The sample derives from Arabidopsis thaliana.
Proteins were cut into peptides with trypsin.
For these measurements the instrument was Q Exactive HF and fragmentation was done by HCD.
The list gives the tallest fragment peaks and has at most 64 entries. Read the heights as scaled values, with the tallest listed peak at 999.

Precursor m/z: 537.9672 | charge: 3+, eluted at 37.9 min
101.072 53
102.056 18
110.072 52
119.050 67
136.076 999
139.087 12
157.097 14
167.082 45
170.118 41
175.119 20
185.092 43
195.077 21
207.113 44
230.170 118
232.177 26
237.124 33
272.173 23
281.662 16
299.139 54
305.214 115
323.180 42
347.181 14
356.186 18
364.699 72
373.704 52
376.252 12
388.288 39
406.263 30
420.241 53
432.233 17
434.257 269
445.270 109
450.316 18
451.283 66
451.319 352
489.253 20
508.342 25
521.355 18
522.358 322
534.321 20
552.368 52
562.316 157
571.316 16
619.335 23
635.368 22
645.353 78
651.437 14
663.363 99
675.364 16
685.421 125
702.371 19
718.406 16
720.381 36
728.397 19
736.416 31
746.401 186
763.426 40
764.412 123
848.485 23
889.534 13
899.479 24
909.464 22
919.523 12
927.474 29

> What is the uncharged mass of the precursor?
From (m/z − 1.00728) × 3 we get 1610.880 Da.

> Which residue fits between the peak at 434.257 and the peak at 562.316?
The gap is 128.059, which matches glutamine (Q), residue mass 128.059.

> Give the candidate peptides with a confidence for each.
1. [TMTpro]-EQTTYYAK[TMTpro]: very high, 99%

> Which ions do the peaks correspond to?
- y_1+, 451.319
- y_2+, 522.358
- y_3+, 685.421
- y_4+, 848.485
- b_1+, 434.257
- b_2+, 562.316
- b_3+, 663.363
- b_4+, 764.412
- b_5+, 927.474
- b_3-H2O+, 645.353
- b_4-H2O+, 746.401
- b_5-H2O+, 909.464
- a_1+, 406.263
- a_2+, 534.321
- a_3+, 635.368
- a_4+, 736.416
- a_5+, 899.479
- immonium Q, 101.072
- immonium E, 102.056
- immonium Y, 136.076
- intact tag, 305.214

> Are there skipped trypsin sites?
Missed cleavages: none.

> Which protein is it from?
Probable mitochondrial-processing peptidase subunit beta, mitochondrial (MPPbeta, Q42290), residues 177 to 184 (other genes whose proteins hold it: 1).

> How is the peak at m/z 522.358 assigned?
m/z 522.358 is due to y_2+, that is, the last 2 residues (AK), charge 1+.